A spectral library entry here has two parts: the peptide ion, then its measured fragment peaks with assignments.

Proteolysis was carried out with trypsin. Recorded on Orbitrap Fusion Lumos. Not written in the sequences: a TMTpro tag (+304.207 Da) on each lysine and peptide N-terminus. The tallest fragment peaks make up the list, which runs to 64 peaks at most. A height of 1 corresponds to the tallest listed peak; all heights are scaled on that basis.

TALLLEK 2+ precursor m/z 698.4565
221.084; 0.39
225.042; 0.76
226.816; 0.70
226.831; 0.35
230.170; 0.30
239.095; 1.00
248.194; 0.09
281.051; 0.15
295.103; 0.48
299.061; 0.77
305.214; 0.37 whole tag
313.113; 0.10
321.127; 0.08
323.225; 0.09
348.227; 0.09
355.070; 0.23
369.122; 0.21
388.288; 0.09
388.699; 0.09
392.246; 0.09
404.284; 0.08
406.262; 0.18 b1+
418.299; 0.10
451.320; 0.60 y1+
477.300; 0.22 b2+
506.288; 0.11
522.358; 0.10
580.362; 0.27 y2+
590.381; 0.47 b3+
605.360; 0.11
645.421; 0.09
650.410; 0.12
670.409; 0.10
693.445; 0.27 y3+
703.468; 0.47 b4+
735.118; 0.10
745.491; 0.11
806.532; 0.20 y4+
816.554; 0.17 b5+
945.591; 0.22 b6+
972.161; 0.08
990.654; 0.12 y6+
1166.746; 0.09
1234.777; 0.22
1238.785; 0.12
1239.628; 0.12
1239.778; 0.41
1240.789; 0.59
1345.325; 0.10
Certainty: 0.99

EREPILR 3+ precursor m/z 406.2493
158.092; 0.08 y1-NH3+
175.119; 0.56 y1+
211.143; 0.07 int(PI)
226.822; 0.20
230.169; 0.03
249.673; 0.10 y4++
269.125; 0.03
271.176; 0.11 y2-NH3+
281.685; 0.05
288.203; 0.16 y2+
295.682; 0.14 b2++
299.060; 0.03
301.059; 0.05
305.214; 0.12 whole tag
346.207; 0.19
360.203; 0.18 b3++
373.715; 0.05
383.731; 0.04 y6-NH3++
386.565; 0.05
392.245; 0.18 y6++
397.206; 0.05
400.247; 0.06 precursor-H2O+++
401.286; 0.11 y3+
408.729; 0.07 b4++
434.258; 0.16 b1+
451.276; 0.45
465.273; 0.23 b5++
498.339; 0.93 y4+
522.296; 0.30
522.798; 0.35
528.302; 0.26
530.307; 0.40
530.810; 0.65
531.310; 1.00
545.305; 0.14
573.331; 0.16 b2-NH3+
609.373; 0.12 y5-H2O+
627.382; 0.22 y5+
637.363; 0.03
702.375; 0.11 b3-NH3+
741.461; 0.03
745.423; 0.04
746.421; 0.06
766.456; 0.16 y6-NH3+
772.417; 0.03
773.417; 0.05
774.415; 0.08
858.505; 0.04
859.510; 0.07
870.482; 0.03
885.492; 0.05
886.500; 0.08
894.493; 0.04
895.501; 0.09
902.518; 0.03
904.519; 0.04
905.517; 0.05
929.540; 0.03 b5+
1155.949; 0.02
Certainty: 0.99